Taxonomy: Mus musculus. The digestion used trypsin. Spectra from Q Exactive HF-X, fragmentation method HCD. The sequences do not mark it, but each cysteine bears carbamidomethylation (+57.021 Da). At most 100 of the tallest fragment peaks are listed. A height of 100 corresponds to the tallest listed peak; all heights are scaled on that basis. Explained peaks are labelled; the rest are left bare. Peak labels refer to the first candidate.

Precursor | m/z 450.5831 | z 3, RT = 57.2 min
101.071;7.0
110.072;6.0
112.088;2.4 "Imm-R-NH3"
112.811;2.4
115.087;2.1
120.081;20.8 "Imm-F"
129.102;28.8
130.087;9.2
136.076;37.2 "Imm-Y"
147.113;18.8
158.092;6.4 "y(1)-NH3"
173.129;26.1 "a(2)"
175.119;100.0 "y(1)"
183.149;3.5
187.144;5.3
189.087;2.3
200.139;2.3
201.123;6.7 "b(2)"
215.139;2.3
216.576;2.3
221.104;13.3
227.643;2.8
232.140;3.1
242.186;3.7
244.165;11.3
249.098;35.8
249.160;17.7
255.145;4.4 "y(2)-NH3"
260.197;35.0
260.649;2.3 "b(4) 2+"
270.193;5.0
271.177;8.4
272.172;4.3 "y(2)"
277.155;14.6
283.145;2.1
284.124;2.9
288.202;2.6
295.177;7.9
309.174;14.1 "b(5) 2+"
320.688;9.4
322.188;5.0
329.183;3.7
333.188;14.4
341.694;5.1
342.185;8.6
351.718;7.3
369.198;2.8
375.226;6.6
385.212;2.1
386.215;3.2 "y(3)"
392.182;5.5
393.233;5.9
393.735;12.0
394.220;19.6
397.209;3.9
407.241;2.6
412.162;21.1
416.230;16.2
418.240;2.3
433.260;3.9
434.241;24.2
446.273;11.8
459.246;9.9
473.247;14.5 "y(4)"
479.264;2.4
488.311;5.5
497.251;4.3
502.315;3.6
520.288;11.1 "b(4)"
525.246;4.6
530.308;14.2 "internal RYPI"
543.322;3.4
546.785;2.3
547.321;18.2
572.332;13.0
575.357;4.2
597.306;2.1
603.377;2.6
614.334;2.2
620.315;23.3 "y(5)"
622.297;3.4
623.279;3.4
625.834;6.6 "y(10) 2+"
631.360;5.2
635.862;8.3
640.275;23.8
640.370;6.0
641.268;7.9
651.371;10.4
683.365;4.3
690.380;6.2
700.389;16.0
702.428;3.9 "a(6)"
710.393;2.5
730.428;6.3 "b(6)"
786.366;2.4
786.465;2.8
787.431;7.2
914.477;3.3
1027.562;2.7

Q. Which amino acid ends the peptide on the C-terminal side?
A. Arginine, i.e. R.

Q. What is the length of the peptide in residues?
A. The peptide is 11 residues long.

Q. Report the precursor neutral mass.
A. Multiplying (m/z − 1.00728) by 3 gives a neutral mass of 1348.727 Da.

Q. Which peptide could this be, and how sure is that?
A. VTRYPIFSNPR (high)

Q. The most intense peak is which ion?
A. The peak at m/z 175.119 is y(1): the last residue (R), charge 1+.

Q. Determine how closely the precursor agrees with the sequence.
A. The error is +1.7 ppm, given a calculated m/z of 450.5823.

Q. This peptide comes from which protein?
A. Mitotic interactor and substrate of PLK1 (Misp, Q9D279), residues 4 to 14.

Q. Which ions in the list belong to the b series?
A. b2, b4, b5 and b6.